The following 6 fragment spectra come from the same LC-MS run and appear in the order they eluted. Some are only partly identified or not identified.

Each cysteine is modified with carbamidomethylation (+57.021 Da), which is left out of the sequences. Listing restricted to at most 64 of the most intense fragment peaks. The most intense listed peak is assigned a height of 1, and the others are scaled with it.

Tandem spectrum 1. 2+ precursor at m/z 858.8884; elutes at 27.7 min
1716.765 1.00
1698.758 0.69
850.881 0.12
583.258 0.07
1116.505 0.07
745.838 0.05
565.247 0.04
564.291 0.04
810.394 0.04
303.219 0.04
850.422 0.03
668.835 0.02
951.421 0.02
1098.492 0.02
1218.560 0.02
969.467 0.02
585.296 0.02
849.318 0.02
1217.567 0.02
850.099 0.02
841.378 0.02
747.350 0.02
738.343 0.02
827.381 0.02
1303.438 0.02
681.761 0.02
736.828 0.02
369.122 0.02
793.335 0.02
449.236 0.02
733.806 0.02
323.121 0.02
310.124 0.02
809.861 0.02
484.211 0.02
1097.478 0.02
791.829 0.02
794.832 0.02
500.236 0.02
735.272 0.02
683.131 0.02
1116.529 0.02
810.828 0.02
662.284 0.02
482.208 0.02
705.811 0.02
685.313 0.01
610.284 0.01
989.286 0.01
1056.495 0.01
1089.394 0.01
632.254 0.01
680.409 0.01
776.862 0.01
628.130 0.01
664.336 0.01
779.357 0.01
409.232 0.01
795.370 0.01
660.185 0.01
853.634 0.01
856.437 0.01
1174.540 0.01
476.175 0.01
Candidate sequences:
1) EPCITPSGIT[+79.9663]YDRK: 0.50
2) EPCITPSGITY[+79.9663]DRK: 0.30
3) EPCITPS[+79.9663]GITYDRK: 0.05
The peaks do not settle the modification site.
Taxon: Homo sapiens
Ions assigned, taking the likeliest candidate: 303.219 = y2; 1116.505 = y9; 1217.567 = y10; 745.838 = y12^2+; 664.336 = y5-H3PO4; 1098.492 = y9-H2O; 736.828 = y12-H2O^2+; 369.122 = b3-H2O; 482.208 = b4-H2O; 583.258 = b5-H2O; 1716.765 = parent

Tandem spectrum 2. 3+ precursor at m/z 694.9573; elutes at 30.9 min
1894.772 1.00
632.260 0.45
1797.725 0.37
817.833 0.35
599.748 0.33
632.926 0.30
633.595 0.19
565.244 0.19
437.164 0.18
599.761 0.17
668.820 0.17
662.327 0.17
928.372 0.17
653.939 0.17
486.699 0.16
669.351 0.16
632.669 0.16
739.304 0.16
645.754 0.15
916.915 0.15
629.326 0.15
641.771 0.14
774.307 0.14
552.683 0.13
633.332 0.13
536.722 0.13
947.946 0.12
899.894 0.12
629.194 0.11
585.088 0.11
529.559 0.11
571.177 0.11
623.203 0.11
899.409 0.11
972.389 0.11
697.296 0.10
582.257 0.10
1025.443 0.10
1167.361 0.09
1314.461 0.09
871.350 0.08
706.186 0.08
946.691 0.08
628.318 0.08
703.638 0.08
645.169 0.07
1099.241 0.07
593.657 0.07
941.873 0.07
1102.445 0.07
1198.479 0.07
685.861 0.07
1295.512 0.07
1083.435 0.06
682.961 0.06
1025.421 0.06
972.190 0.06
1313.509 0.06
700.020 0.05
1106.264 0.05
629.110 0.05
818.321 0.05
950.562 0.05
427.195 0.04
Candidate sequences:
1) STPYSAYDPETY[+79.9663]TGHWK: 0.99
Calculated monoisotopic mass: 2081.8408 Da | Taxon: Homo sapiens
Ions assigned: 628.318 = y5; 871.350 = y6; 972.389 = y7; 486.699 = y7^2+; 1198.479 = y9; 599.748 = y9^2+; 1313.509 = y10; 774.307 = y12^2+; 817.833 = y13^2+; 1797.725 = y14; 1894.772 = y15; 632.260 = y15^3+; 1083.435 = y8-H2O; 1295.512 = y10-H2O; 437.164 = internal SAYD; 571.177 = internal PETY[+79.9663]; 582.257 = internal PYSAY

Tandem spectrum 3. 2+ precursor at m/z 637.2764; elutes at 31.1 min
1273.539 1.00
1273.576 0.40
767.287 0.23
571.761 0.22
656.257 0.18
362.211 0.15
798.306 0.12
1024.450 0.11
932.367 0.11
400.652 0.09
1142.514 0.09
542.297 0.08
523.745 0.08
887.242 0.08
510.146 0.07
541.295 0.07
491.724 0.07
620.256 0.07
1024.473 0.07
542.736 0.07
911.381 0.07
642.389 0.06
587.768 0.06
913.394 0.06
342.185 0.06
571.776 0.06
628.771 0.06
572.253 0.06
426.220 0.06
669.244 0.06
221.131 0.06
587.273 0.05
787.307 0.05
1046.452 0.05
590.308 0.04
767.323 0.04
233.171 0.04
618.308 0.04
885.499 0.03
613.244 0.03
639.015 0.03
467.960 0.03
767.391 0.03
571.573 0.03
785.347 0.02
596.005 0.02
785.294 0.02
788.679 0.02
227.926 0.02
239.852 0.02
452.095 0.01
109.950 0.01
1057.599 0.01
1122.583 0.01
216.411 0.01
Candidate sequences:
1) MPLFEHY[+79.9663]TR: 0.99
Calculated monoisotopic mass: 1272.5362 Da | Taxon: Homo sapiens
Ions assigned: 656.257 = y4; 785.294 = y5; 932.367 = y6; 1142.514 = y8; 571.761 = y8^2+; 342.185 = b3; 618.308 = b5; 767.287 = y5-H2O; 628.771 = parent-NH3^2+; 1273.539 = parent

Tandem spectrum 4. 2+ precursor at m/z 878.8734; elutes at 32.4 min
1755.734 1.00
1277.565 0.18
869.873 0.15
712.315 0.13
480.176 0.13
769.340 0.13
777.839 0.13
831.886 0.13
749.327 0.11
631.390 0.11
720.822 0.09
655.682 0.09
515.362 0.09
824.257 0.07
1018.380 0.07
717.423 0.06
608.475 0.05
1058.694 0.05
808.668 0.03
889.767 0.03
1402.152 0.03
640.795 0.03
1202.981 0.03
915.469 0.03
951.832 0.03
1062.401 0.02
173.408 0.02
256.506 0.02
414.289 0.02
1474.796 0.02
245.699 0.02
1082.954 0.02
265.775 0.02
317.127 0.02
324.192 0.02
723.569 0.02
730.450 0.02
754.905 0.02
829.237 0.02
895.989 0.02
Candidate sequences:
1) SDGGYTY[+79.9663]DTSDLAAIK: 0.85
Calculated monoisotopic mass: 1755.7240 Da | Taxon: Homo sapiens
Ions assigned: 515.362 = y5; 717.423 = y7; 1277.565 = y11; 720.822 = y12^2+; 749.327 = y13^2+; 777.839 = y14^2+; 480.176 = b5; 824.257 = b7; 915.469 = y9-H2O; 712.315 = y12-NH3^2+; 769.340 = y14-NH3^2+; 869.873 = parent-H2O^2+

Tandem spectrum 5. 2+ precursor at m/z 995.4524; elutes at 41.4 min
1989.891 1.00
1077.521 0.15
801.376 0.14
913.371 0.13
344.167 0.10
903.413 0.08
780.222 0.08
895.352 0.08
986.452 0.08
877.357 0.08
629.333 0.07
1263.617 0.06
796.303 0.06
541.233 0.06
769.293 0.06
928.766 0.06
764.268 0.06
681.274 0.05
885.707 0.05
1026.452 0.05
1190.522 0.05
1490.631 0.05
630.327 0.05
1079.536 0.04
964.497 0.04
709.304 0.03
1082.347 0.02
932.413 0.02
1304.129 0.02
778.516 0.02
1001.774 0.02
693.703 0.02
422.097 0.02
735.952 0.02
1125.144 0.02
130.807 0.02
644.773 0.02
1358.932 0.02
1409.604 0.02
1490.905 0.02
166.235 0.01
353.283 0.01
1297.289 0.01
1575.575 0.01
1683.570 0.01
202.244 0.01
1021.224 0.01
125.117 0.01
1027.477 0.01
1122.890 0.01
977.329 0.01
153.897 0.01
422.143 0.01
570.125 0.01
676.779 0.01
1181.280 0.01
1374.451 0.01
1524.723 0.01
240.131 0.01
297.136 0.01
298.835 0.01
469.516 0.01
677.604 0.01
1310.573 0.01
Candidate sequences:
1) EGPY[+79.9663]SISVLYGDEEVPR: 0.90
Calculated monoisotopic mass: 1988.8769 Da | Taxon: Homo sapiens
Ions assigned: 629.333 = y5; 801.376 = y7; 1077.521 = y9; 1263.617 = y11; 913.371 = b8; 1026.452 = b9; 1490.631 = b13; 796.303 = b7-H2O; 895.352 = b8-H2O; 986.452 = parent-H2O^2+; 1989.891 = parent

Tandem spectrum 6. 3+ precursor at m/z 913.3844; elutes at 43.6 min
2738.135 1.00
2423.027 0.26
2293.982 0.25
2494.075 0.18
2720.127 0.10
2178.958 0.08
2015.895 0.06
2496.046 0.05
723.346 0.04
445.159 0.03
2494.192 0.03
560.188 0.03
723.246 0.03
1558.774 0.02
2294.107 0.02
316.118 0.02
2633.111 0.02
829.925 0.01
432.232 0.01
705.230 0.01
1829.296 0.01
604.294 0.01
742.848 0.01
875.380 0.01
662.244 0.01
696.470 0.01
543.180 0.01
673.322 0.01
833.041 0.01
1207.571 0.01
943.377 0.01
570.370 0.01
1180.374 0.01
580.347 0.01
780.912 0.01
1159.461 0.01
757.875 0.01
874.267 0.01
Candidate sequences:
1) DEAEDYY[+79.9663]DVITHPMDFQTVQNK: 0.90
Calculated monoisotopic mass: 2737.1255 Da | Taxon: Homo sapiens
Ions assigned: 1207.571 = y10; 604.294 = y10^2+; 723.346 = y12^2+; 1558.774 = y13; 2015.895 = y16; 2178.958 = y17; 2293.982 = y18; 2423.027 = y19; 2494.075 = y20; 316.118 = b3; 445.159 = b4; 560.188 = b5; 723.246 = b6; 1180.374 = b9; 705.230 = b6-H2O; 2738.135 = parent

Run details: The biological material was derived from Homo sapiens. Sample conditions: strain: HEK293T; material: cell lysate; extract: TiO2 phosphopeptide enrichment. Digestion enzyme: trypsin.